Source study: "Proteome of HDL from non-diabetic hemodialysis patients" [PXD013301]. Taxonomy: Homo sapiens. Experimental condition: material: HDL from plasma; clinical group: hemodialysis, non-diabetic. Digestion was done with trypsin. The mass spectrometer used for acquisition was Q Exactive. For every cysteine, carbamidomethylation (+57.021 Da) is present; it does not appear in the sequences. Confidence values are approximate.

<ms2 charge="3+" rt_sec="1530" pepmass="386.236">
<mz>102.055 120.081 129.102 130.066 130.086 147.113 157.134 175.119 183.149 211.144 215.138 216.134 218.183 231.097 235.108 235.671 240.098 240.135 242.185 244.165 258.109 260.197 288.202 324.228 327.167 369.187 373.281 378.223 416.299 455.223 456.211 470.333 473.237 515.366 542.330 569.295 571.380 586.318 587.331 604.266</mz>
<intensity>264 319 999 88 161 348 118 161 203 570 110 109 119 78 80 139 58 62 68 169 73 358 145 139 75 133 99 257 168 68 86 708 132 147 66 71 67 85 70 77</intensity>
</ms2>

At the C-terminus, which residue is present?
The residue is lysine (K).

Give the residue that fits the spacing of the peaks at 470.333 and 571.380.
That is a gap of 101.047, so it matches threonine (T) (residue mass 101.048).

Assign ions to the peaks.
147.11 y(1); 260.20 y(2); 373.28 y(3); 470.33 y(4); 235.67 y(4)^2; 571.38 y(5); 216.13 b(2); 473.24 b(4); 586.32 b(5); 129.10 y(1)-H2O; 130.09 y(1)-NH3; 242.19 y(2)-H2O; 327.17 b(3)-H2O; 455.22 b(4)-H2O; 456.21 b(4)-NH3; 569.30 b(5)-NH3; 324.23 internal PLI; 102.06 Imm-E

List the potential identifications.
SKEQLTPLIK - 99%

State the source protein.
Apolipoprotein A-II (APOA2, P02652), residues 68 to 77.

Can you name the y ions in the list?
y1, y2, y3, y4 and y5.

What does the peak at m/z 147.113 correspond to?
Ion: y(1). m/z: 147.113. Corresponds to the last residue (K), charge 1+.

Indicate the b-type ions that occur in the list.
b2, b4 and b5.